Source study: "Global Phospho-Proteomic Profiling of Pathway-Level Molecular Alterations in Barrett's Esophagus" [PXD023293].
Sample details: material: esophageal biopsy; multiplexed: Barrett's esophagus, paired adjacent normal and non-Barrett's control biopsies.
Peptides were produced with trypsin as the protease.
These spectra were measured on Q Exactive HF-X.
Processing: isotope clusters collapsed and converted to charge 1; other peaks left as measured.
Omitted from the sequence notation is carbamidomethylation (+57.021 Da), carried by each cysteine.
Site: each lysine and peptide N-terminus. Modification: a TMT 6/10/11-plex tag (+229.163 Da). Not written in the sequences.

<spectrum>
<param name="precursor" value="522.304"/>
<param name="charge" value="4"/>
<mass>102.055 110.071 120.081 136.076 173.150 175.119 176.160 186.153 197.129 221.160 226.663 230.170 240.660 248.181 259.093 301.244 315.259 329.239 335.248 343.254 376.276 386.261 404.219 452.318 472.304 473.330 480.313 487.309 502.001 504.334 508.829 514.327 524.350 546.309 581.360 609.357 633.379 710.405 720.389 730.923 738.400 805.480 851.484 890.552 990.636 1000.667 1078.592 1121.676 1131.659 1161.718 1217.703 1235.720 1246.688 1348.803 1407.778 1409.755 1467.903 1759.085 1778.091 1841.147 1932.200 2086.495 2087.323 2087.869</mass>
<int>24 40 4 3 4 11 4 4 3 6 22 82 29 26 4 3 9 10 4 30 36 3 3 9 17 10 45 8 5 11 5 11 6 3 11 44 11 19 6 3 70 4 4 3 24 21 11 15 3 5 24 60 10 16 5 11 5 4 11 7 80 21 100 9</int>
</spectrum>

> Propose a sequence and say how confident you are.
* LHEEINMKEQK | near certain

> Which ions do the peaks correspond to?
102.06: E immonium, 110.07: H immonium, 230.17: tag ion, 240.66: b2(2+), 259.09: int(EE), 315.26: a1, 343.25: b1, 376.28: y1, 452.32: a2, 480.31: b2, 487.31: y2-NH3, 504.33: y2, 581.36: a3, 609.36: b3, 633.38: y3, 710.41: a4, 720.39: b4-H2O, 738.40: b4, 851.48: b5, 990.64: y4, 1121.68: y5, 1217.70: y6-H2O, 1235.72: y6, 1348.80: y7

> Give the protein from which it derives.
Golgin subfamily B member 1 (GOLGB1, Q14789), residues 2373 to 2383.